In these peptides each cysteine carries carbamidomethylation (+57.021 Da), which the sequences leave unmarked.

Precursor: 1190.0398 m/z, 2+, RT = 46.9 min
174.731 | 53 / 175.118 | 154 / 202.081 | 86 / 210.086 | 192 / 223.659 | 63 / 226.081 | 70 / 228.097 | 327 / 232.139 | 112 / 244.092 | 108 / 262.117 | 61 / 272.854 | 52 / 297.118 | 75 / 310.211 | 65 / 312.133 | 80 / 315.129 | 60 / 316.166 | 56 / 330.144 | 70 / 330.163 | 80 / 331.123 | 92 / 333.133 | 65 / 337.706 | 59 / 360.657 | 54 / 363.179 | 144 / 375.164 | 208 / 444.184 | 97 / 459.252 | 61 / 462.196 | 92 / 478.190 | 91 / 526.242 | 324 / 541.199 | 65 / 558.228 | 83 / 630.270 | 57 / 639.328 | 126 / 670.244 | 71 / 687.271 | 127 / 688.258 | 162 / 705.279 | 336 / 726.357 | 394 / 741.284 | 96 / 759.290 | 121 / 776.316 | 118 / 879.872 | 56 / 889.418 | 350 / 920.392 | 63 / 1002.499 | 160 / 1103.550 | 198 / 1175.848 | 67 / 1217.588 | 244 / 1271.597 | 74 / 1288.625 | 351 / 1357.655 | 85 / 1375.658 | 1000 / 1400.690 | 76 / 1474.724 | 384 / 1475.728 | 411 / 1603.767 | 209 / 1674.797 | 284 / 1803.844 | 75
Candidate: (+42.01)-ANFSNEAEVSANTIYSLYMGR (confidence 0.65)
Neutral mass: 2378.065 Da
Peak assignments:
m/z 175.118: y1
m/z 202.081: SN internal
m/z 210.086: b2-18
m/z 226.081: NE-18 internal
m/z 228.097: b2
m/z 232.139: y2
m/z 244.092: NE internal
m/z 262.117: NF internal
m/z 297.118: NEA-18 internal
m/z 315.129: NEA internal
m/z 331.123: SNE internal
m/z 363.179: y3
m/z 375.164: b3
m/z 444.184: b4-18
m/z 462.196: b4
m/z 478.190: FSNE internal
m/z 526.242: y4
m/z 558.228: b5-18
m/z 639.328: y5
m/z 687.271: b6-18
m/z 688.258: b6-17
m/z 705.279: b6
m/z 726.357: y6
m/z 759.290: b7-17
m/z 776.316: b7
m/z 889.418: y7
m/z 1002.499: y8
m/z 1103.550: y9
m/z 1217.588: y10
m/z 1271.597: y11-17
m/z 1288.625: y11
m/z 1357.655: y12-18
m/z 1375.658: y12
m/z 1474.724: y13
m/z 1475.728: y13+i
m/z 1603.767: y14
m/z 1674.797: y15
m/z 1803.844: y16

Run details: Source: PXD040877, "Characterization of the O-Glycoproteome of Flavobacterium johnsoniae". Sampled organism(s): Flavobacterium johnsoniae UW101. Proteins were subjected to digestion with trypsin. For these measurements the instrument was Orbitrap Fusion Lumos.